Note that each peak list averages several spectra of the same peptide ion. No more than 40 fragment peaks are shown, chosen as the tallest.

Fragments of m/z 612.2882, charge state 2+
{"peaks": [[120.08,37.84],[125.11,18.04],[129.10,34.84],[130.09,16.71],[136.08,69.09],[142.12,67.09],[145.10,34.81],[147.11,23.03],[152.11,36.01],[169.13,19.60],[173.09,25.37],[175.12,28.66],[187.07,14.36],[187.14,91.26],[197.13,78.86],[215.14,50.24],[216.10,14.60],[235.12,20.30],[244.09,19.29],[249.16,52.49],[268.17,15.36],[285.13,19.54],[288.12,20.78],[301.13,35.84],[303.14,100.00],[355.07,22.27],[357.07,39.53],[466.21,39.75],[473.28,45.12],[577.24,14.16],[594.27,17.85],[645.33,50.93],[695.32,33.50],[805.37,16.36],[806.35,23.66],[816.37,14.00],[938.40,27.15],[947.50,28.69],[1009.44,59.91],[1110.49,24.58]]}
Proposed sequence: LTADQTQYHF - 99%
Mods: none
Formula: C55H78N14O18
Theoretical neutral mass: 1222.5619 Da
Share of listed intensity explained: 63%
Source protein: Phosphoenolpyruvate carboxykinase (ATP) (pckA, P22259)
Location: 374-383
Order taken from the database: D4-Q5, H9-F10
Fragment matches: y(2) = 303.14, a(2) = 187.14, b(2)-H2O = 197.13, immonium Y = 136.08, y(8) = 1009.44, b(2) = 215.14, y(3) = 466.21, immonium F = 120.08, internal YH = 301.13, internal TA-CO = 145.10, y(5) = 695.32, y(7) = 938.40, internal TA = 173.09, y(9) = 1110.49, y(6)-NH3 = 806.35, internal TAD = 288.12, y(2)-H2O = 285.13, internal DQ = 244.09, y(4) = 594.27, y(6)-H2O = 805.37, b(3)-H2O = 268.17, internal DQ-CO = 216.10, internal AD = 187.07, y(4)-NH3 = 577.24

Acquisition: organism=Escherichia coli. The peptide ions were fragmented by HCD.